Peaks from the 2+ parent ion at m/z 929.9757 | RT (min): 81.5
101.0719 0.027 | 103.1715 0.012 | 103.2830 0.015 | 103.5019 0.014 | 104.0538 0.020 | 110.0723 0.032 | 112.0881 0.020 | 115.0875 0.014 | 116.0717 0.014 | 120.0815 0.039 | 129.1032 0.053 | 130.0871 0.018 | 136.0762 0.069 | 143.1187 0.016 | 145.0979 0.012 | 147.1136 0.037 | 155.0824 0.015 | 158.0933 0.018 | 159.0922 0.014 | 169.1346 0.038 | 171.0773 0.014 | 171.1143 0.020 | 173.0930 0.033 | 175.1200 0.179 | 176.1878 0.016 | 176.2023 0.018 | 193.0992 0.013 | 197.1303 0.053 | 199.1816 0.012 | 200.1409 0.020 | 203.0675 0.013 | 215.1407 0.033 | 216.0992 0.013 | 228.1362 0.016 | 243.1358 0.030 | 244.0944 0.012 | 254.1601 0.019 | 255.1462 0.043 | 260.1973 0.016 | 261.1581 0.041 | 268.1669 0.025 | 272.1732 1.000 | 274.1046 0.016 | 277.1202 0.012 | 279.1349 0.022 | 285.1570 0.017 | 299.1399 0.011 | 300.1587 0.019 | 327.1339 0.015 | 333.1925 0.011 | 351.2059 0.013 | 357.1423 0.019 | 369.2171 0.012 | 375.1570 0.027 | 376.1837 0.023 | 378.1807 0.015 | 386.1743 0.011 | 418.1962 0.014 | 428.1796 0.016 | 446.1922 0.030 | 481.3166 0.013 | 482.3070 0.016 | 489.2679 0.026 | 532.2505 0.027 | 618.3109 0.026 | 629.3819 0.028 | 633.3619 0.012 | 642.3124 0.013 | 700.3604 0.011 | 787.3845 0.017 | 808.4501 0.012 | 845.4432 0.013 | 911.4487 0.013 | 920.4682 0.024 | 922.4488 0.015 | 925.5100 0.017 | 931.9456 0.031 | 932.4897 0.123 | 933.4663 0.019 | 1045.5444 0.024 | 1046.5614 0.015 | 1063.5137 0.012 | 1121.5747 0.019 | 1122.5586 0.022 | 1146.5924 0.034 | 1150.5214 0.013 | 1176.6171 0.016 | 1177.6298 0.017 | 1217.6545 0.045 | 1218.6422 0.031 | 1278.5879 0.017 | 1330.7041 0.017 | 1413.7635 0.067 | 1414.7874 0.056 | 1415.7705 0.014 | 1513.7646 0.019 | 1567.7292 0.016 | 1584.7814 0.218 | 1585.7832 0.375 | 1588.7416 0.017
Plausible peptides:
* ATSDAPVATISQVELDNK - 90%
Modified residues: none
Chemical formula: C78H131N21O31
Calculated mass: 1857.9320 Da
Mass error: +2.6 ppm
Share of listed intensity explained: 19%
Taxon: Candida albicans
Precursor neutral mass: 1857.937 Da
Order taken from the database: A1-T2, S3-D4, P6-V7, Q12-V13
Peak labels: {"101.0719": "Q immonium", "129.1032": "y1-H2O", "130.0871": "y1-NH3", "145.0979": "a2", "147.1136": "y1", "155.0824": "b2-H2O", "173.0930": "b2", "261.1581": "y2", "357.1423": "b4-H2O", "375.1570": "b4", "376.1837": "y3", "418.1962": "a5", "428.1796": "b5-H2O", "446.1922": "b5", "489.2679": "y4", "618.3109": "y5", "642.3124": "b7", "700.3604": "y6-NH3", "845.4432": "y7", "932.4897": "y8", "1045.5444": "y9", "1146.5924": "y10", "1217.6545": "y11", "1413.7635": "y13"}

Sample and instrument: The sample was obtained from Candida albicans. Experimental condition: material: isolated mitochondria; extract: FASP trypsin digest. Cleaved with trypsin. For these measurements the instrument was LTQ Orbitrap Elite and fragmentation was done by HCD.